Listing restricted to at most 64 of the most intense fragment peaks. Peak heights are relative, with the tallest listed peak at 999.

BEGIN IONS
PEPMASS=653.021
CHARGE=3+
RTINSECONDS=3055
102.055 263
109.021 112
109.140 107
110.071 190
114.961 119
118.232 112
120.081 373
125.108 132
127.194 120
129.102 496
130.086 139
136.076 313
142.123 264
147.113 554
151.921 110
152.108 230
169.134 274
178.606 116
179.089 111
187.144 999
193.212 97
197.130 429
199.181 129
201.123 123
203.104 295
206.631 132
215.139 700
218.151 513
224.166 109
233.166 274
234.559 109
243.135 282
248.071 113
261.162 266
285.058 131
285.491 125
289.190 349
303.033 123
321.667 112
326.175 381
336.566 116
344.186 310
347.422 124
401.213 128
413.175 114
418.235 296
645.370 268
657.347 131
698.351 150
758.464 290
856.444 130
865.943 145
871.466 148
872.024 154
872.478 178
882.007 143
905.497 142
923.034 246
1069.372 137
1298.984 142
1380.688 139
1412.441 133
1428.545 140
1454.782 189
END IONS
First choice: LTELLRYYM[Oxidation]LNIEAAK 0.90
Modifications: oxidation on M9
Chemical formula: C89H145N21O26S
Calculated monoisotopic mass: 1956.0390 Da
Cleavages seen: 8 of 15
Source protein: Sorting nexin-5 (SNX5, Q9Y5X3)
Position in protein: 291-306
Measured neutral mass: 1956.041 Da
Peak assignments: 147.113 y1 +K | 218.151 y2 +A | 289.190 y3 +A | 418.235 y4 +E | 645.370 y6 +NI | 905.497 y8 +M[Oxidation]L | 215.139 b2 +LT | 344.186 b3 +E | 129.102 y1-H2O | 130.086 y1-NH3 | 201.123 y2-NH3 | 401.213 y4-NH3 | 197.130 b2-H2O | 326.175 b3-H2O | 872.478 b7-NH3 | 187.144 a2 | 102.055 imm(E) | 136.076 imm(Y)

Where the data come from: Organism: Homo sapiens. Proteins were digested with trypsin. Fragmentation | HCD.